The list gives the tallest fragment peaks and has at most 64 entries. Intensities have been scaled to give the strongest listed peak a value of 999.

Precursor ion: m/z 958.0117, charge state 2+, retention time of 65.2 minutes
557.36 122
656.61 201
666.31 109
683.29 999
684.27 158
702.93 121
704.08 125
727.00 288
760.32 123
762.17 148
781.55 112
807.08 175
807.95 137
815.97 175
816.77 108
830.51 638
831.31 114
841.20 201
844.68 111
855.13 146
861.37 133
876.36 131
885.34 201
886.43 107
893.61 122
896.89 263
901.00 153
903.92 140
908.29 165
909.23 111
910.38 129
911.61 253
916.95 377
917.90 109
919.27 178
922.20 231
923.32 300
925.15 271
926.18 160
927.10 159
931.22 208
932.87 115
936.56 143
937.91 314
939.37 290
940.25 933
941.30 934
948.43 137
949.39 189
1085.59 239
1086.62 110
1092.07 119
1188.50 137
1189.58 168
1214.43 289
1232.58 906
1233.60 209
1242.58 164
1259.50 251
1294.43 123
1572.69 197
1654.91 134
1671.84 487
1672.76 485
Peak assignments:
683.29  y6
830.51  y7 +F
1188.50  y10 +TEQ
1259.50  y11 +A
557.36  b6
1085.59  b11
1232.58  b12 +F
1572.69  b15 +PEN
1671.84  b16 +V
666.31  y6-NH3
1242.58  y11-NH3
939.37  b10-H2O
684.27  y6+i
831.31  y7+i
1086.62  b11+i
1233.60  b12+i
1672.76  b16+i
Assignment: SSLVVAVATEQFPENVPK
Confidence in the match: 90%
Next best: none
Mods: none
Mass error: -0.5 ppm
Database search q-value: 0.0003
Neutral mass: 1914.009 Da
Residues whose order the peaks leave open: S1-A6, T9-Q11, P13-N15, P17-K18

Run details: Proteolysis was carried out with trypsin. Ion dissociation was performed by CID. Fragment m/z values are accurate only to about 0.5.